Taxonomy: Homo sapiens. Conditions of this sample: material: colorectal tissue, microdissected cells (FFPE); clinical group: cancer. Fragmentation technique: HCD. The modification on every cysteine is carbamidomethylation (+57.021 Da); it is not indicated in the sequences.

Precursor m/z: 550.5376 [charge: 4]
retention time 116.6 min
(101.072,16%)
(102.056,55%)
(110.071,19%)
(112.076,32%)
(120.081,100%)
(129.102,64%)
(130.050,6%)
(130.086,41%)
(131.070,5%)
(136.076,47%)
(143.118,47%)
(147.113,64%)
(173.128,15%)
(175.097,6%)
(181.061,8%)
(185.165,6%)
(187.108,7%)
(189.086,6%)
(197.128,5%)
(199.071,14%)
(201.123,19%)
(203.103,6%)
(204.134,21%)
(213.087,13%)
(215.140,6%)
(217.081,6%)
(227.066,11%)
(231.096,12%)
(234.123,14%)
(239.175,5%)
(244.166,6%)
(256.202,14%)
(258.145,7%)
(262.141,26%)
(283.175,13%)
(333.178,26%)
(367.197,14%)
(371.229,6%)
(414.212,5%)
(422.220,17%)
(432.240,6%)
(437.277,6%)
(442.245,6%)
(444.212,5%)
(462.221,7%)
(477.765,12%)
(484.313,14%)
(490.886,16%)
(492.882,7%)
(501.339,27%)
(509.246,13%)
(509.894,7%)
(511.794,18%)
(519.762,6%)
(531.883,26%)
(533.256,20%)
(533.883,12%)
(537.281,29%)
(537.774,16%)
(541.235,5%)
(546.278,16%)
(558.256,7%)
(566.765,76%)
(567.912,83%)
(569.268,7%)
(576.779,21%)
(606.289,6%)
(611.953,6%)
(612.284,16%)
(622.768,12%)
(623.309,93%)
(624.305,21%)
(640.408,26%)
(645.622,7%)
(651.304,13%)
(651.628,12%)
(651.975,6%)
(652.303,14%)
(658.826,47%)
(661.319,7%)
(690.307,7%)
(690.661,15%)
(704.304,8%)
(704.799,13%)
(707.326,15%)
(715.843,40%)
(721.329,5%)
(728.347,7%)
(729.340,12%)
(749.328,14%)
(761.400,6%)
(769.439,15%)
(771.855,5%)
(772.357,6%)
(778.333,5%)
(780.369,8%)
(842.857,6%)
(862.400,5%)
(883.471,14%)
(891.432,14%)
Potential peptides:
- [Acetyl]-LKLDKENAIDRAEQAEADK 0.50
- [Acetyl]-LKLDKENALDRAEQAEADK 0.50
Neutral mass: 2198.121 Da
Ion assignments under the best match: 101.07: immonium Q; 102.06: immonium E; 129.10: y1-H2O; 130.09: y1-NH3; 147.11: y1; 256.20: a2; 262.14: y2; 333.18: y3; 442.25: b7(2+); 444.21: y4-H2O; 462.22: y4; 477.77: b8(2+); 509.25: y9(2+); 533.26: y5; 546.28: precursor-NH3(4+); 558.26: y10-NH3(2+); 566.77: y10(2+); 623.31: y11(2+); 640.41: b5; 658.83: y12(2+); 661.32: y6; 707.33: y13-NH3(2+); 715.84: y13(2+); 761.40: b13-NH3(2+); 769.44: b6; 771.86: y14-NH3(2+); 772.36: y7-H2O; 780.37: y14(2+); 883.47: b7